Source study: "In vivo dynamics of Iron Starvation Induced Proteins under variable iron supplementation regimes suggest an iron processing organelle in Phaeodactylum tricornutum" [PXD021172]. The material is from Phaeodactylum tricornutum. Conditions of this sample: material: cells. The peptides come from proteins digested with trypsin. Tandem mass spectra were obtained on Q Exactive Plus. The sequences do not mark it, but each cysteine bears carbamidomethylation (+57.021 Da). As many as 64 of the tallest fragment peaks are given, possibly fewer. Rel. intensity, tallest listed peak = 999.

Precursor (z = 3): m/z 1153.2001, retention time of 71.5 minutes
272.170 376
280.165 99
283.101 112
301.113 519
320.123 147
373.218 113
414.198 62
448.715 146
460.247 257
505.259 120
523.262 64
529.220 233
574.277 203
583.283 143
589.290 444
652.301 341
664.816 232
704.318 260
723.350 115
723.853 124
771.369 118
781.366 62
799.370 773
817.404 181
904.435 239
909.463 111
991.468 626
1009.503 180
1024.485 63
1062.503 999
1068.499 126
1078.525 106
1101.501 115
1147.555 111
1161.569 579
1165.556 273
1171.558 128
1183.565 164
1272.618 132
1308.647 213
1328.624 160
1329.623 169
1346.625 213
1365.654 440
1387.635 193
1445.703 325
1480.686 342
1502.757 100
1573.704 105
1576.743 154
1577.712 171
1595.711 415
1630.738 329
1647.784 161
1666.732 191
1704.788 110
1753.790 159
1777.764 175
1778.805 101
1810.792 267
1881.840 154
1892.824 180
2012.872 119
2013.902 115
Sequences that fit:
#1 NTGHLEFPLSSYVMAGSADN(+0.98)GFVASSIDESTPR | almost certain, 99%
Mass error: +0.1 ppm
Explained intensity: 78%
Backbone bonds with an ion: 26 of 32
Measured neutral mass: 3456.578 Da
Order taken from the database: N1-L5, P32-R33
Annotated peaks: y2 = 272.170, internal N(+0.98)GF = 320.123, y3 = 373.218, b8++ = 448.715, y4 = 460.247, b9++ = 505.259, b5 = 523.262, b11-H2O++ = 583.283, y5 = 589.290, b6 = 652.301, b12-H2O++ = 664.816, y6 = 704.318, b13++ = 723.350, b13++ isotope = 723.853, b7-H2O = 781.366, b7 = 799.370, y7 = 817.404, y8 = 904.435, y9 = 991.468, b9 = 1009.503, y10 = 1062.503, b10-H2O = 1078.525, y11 = 1161.569, b11-H2O = 1165.556, b11 = 1183.565, y12 = 1308.647, b12-H2O = 1328.624, b12-NH3 = 1329.623, b12 = 1346.625, y13 = 1365.654, b13 = 1445.703, y14 = 1480.686, b14 = 1576.743, y15-H2O = 1577.712, y15 = 1595.711, b15-NH3 = 1630.738, b15 = 1647.784, y16 = 1666.732, b16 = 1704.788, y17 = 1753.790, y18 = 1810.792, y19 = 1881.840, y20 = 2012.872